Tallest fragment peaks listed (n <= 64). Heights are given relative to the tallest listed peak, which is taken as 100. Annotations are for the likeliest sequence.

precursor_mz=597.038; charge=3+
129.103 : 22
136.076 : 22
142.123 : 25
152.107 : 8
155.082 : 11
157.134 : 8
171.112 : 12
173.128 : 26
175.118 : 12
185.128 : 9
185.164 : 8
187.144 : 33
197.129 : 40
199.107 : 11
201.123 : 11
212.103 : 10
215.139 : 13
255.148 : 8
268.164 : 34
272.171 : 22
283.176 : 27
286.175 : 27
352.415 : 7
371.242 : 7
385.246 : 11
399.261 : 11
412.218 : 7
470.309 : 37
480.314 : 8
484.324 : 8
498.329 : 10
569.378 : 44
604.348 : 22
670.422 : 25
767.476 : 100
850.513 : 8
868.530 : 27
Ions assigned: 175.118 -> y1, 272.171 -> y2, 371.242 -> y3, 470.309 -> y4, 569.378 -> y5, 670.422 -> y6, 767.476 -> y7, 868.530 -> y8, 215.139 -> b2, 286.175 -> b3, 399.261 -> b4, 498.329 -> b5, 255.148 -> y2-NH3, 850.513 -> y8-H2O, 197.129 -> b2-H2O, 268.164 -> b3-H2O, 480.314 -> b5-H2O, 187.144 -> a2, 155.082 -> GP internal, 157.134 -> AL-CO internal, 171.112 -> IG internal, 173.128 -> VT-CO internal, 185.128 -> AL internal, 199.107 -> TP internal, 201.123 -> VT internal, 212.103 -> GPG internal, 385.246 -> TALV internal
Interpretation: LTALVIGPGVTPTVVVPR (prob. 75%) or LTALVLGPGVTPTVVVPR (prob. 25%)
Observed mass: 1788.092 Da

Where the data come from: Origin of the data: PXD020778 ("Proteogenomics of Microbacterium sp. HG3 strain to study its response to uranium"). Sampled organism(s): Microbacterium sp. Recorded for this sample: strain: HG3. The protein sample was treated with trypsin for digestion. Data were collected on Q Exactive HF.